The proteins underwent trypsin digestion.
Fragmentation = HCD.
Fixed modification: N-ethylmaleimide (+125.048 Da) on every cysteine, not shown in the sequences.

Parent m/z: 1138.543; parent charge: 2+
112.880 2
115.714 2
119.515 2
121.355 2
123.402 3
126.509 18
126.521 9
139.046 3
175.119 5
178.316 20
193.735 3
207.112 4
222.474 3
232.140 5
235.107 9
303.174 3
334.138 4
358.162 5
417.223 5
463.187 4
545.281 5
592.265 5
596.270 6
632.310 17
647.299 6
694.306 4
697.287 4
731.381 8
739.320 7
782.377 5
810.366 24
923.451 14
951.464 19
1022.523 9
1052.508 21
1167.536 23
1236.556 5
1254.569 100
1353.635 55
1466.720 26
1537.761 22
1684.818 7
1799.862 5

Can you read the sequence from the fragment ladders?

Converting the precursor at m/z 1138.543 (2+) to neutral mass gives 2275.071 Da.

y series (read from the C-terminus; start 19.018, water plus a proton):
y1 175.119: +156.101 = R
y2 232.140: +57.021 = G
y3 303.174: +71.034 = A
y4 417.223: +114.049 = N
y5 545.281: +128.058 = Q
y6 632.310: +87.029 = S
y7 731.381: +99.071 = V
y9 951.464: +220.083 = tentatively G + Y, order unknown
y10 1052.508: +101.044 = T
y11 1167.536: +115.028 = D
y12 1254.569: +87.033 = S
y13 1353.635: +99.066 = V
y14 1466.720: +113.085 = L/I
y15 1537.761: +71.041 = A
y16 1684.818: +147.057 = F
y17 1799.862: +115.044 = D
Subtract the last y ion from the whole peptide (MH+): 476.22 = a gap, not read here

The b series goes from the N-terminus, and its starting value is a proton (1.007):
b2 235.107: +234.100 = tentatively A + Y, or F + S, or H + P, order unknown
b 592.265: +357.158 = a gap, not read here
b 739.320: +147.055 = F
b 810.366: +71.046 = A
b 923.451: +113.085 = L/I
b 1022.523: +99.072 = V

Given the precursor mass, the b ion at 235.107 and the y ion at 1799.862 break bonds that are 242.12 apart: tentatively E + L/I, or N + Q, order unknown

Partial sequence: [234.100 Da][242.12 Da]DFALVSDT[220.083 Da]VSQNAGR. Any L could be I.

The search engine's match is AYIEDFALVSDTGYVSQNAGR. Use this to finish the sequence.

AY weighs 234.100, for the gap of 234.100.
IE weighs 242.127, for the gap of 242.12.
GY weighs 220.085, for the gap of 220.083.
Its calculated mass is 2275.076 Da, and the precursor gives 2275.071.

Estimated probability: 99%
Labelled peaks:
m/z 175.119: y1+
m/z 232.140: y2+
m/z 303.174: y3+
m/z 417.223: y4+
m/z 545.281: y5+
m/z 632.310: y6+
m/z 731.381: y7+
m/z 951.464: y9+
m/z 1052.508: y10+
m/z 1167.536: y11+
m/z 1254.569: y12+
m/z 1353.635: y13+
m/z 1466.720: y14+
m/z 1537.761: y15+
m/z 1684.818: y16+
m/z 1799.862: y17+
m/z 235.107: b2+
m/z 592.265: b5+
m/z 739.320: b6+
m/z 810.366: b7+
m/z 923.451: b8+
m/z 1022.523: b9+
m/z 1236.556: y12-H2O+
m/z 207.112: a2+
m/z 334.138: int(DFA)
m/z 358.162: int(IED)